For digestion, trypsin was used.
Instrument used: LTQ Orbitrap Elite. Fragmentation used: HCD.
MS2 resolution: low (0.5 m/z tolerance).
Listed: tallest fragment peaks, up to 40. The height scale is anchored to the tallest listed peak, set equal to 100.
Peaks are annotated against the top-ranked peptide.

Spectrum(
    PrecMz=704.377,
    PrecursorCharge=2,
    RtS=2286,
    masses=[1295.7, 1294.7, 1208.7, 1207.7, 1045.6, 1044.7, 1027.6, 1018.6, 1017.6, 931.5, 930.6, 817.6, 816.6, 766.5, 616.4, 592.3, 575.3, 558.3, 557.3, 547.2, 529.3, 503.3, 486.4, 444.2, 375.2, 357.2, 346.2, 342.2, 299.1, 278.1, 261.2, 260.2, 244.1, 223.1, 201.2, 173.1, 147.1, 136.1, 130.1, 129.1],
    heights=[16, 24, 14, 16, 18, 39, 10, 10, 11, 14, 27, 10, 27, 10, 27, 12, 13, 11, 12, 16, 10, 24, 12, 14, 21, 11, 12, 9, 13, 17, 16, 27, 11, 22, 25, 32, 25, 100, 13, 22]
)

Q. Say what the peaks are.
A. 129.1 [y1-H2O+]; 136.1 [imm. Y]; 147.1 [y1+]; 173.1 [a2+]; 201.2 [b2+]; 260.2 [y2+]; 346.2 [b3-H2O+]; 357.2 [y3-H2O+]; 375.2 [y3+]; 486.4 [y4-NH3+]; 503.3 [y4+]; 575.3 [b5-NH3+]; 592.3 [b5+]; 616.4 [y5+]; 816.6 [y7+]; 817.6 [y7+ M+1]; 930.6 [y8+]; 931.5 [y8+ M+1]; 1027.6 [y9-NH3+]; 1044.7 [y9+]; 1045.6 [y9+ M+1]; 1207.7 [y10+]; 1208.7 [y10+ M+1]; 1294.7 [y11+]; 1295.7 [y11+ M+1]

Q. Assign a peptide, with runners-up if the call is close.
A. {"ISYNNLSLQDIK": 0.99}

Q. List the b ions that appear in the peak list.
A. b2 and b5.

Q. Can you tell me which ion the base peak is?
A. For m/z 136.1, the assignment is imm. Y: the immonium ion of tyrosine.